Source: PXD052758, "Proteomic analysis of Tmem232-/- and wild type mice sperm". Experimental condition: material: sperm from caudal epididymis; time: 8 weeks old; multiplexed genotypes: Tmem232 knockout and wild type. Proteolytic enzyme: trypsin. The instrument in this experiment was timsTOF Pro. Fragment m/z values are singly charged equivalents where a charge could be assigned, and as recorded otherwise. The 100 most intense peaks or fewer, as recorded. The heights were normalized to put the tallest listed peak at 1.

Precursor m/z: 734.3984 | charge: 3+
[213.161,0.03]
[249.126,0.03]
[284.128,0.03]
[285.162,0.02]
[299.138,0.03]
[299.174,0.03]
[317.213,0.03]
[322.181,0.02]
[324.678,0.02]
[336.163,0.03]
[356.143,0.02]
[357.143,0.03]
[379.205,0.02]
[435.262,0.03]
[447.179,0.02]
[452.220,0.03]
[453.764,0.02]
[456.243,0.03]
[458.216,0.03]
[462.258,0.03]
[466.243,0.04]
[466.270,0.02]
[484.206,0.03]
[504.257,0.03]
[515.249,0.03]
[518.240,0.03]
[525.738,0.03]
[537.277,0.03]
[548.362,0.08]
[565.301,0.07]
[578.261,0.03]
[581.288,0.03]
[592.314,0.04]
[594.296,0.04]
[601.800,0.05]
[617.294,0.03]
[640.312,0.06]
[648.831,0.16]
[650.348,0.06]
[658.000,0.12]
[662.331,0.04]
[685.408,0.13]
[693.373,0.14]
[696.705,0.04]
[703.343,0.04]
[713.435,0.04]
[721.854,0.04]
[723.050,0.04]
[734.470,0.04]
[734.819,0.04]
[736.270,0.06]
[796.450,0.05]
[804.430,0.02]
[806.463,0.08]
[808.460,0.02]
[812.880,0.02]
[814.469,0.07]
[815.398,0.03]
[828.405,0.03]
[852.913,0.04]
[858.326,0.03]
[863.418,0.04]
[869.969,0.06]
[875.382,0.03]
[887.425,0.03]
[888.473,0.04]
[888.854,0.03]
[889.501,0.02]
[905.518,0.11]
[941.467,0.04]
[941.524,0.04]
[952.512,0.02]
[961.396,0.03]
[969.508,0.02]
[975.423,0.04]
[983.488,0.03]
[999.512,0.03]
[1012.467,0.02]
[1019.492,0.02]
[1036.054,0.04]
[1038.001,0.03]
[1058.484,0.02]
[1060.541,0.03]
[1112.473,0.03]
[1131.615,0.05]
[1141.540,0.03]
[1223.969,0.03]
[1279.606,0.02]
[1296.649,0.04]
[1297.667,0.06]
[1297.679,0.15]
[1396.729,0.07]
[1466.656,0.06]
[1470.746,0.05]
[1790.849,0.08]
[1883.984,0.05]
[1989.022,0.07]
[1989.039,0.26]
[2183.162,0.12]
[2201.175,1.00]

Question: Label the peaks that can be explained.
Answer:
322.181: y2
435.262: y3
548.362: y4
685.408: y5
941.524: y7
1296.649: y10
648.831: y10(2+)
1989.022: y16
696.705: y17(3+)
213.161: b2
565.301: b5
806.463: b7
905.518: b8
1131.615: b10
796.450: y6-NH3
640.312: y10-NH3(2+)
1883.984: y15-H2O
1036.054: y17-NH3(2+)
888.473: b8-NH3
2201.175: precursor

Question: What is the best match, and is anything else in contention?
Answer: LVSQHLQVPEEQQHLLFR
Confidence: 99%
Alternative assignments: none close